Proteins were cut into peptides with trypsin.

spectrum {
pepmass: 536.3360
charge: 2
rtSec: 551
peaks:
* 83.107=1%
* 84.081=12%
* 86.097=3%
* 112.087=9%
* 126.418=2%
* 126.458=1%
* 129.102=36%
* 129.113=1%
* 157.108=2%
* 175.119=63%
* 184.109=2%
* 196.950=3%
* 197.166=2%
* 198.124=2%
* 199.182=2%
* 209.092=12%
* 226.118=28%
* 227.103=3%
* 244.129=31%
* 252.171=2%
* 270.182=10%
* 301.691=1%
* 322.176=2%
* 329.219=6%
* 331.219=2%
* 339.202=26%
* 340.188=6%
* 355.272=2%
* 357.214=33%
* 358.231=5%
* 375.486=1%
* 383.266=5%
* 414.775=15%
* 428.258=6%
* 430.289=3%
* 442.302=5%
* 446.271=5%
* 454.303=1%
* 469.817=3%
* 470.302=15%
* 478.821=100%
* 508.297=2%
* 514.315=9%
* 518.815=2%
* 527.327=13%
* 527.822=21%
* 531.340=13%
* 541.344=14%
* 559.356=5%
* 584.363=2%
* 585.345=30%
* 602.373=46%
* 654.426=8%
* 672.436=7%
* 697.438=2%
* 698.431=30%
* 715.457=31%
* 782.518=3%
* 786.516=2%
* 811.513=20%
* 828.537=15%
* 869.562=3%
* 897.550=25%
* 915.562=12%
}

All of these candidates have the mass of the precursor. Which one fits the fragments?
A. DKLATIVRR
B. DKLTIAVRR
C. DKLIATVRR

It is C, DKLIATVRR. How many b and y ions does each candidate match? 12 for A, 11 for B and 15 for C.

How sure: 0.99
Peak annotations: 175.119 = y(1) | 331.219 = y(2) | 430.289 = y(3) | 531.340 = y(4) | 602.373 = y(5) | 301.691 = y(5)++ | 715.457 = y(6) | 358.231 = y(6)++ | 828.537 = y(7) | 414.775 = y(7)++ | 478.821 = y(8)++ | 244.129 = b(2) | 357.214 = b(3) | 470.302 = b(4) | 897.550 = b(8) | 157.108 = y(1)-H2O | 514.315 = y(4)-NH3 | 584.363 = y(5)-H2O | 585.345 = y(5)-NH3 | 698.431 = y(6)-NH3 | 811.513 = y(7)-NH3 | 469.817 = y(8)-H2O++ | 226.118 = b(2)-H2O | 227.103 = b(2)-NH3 | 339.202 = b(3)-H2O | 340.188 = b(3)-NH3 | 329.219 = a(3) | 442.302 = a(4) | 869.562 = a(8) | 527.327 = precursor-H2O++ | 527.822 = precursor-NH3++ | 355.272 = internal KLI | 84.081 = immonium K-NH3 | 86.097 = immonium L/I | 112.087 = immonium R-NH3 | 129.113 = immonium R